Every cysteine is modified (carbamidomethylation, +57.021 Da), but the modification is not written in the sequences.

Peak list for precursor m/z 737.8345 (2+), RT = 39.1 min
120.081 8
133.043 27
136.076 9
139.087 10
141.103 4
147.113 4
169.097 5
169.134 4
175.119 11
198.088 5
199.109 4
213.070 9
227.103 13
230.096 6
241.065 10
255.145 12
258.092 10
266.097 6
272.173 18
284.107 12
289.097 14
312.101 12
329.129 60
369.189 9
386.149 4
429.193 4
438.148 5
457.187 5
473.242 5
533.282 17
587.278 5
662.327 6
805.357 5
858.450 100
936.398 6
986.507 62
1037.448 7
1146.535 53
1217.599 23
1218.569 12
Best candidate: CPACGAPVEFNPR
Posterior probability: 0.99
Lower-ranked matches: none close
PTMs: only the fixed ones
Molecular formula: C62H95N19O19S2
Calculated mass: 1473.6493 Da
Precursor error: +3.5 ppm
Matched intensity: 72%
Residues whose order the peaks leave open: C1-P2, G5-A6, P7-V8, F10-N11
Interpreted peaks: 175.12 y_1, 272.17 y_2, 533.28 y_4, 662.33 y_5, 858.45 y_7, 986.51 y_9, 1146.54 y_10, 258.09 b_2, 329.13 b_3, 255.15 y_2-NH3, 369.19 y_3-NH3, 133.04 a_1, 230.10 a_2, 141.10 int PA-CO, 169.10 int PA, 289.10 int ACG, 386.15 int PACG, 457.19 int PACGA, 473.24 int PVEF, 120.08 Imm-F

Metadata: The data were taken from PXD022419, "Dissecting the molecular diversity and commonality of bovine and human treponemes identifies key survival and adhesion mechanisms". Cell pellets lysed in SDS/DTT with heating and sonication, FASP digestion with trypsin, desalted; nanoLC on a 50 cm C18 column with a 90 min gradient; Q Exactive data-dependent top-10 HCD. Sample conditions: organism: Treponema sp. T19; material: cell pellet. The digest was prepared with trypsin. The measurements were made on Q Exactive.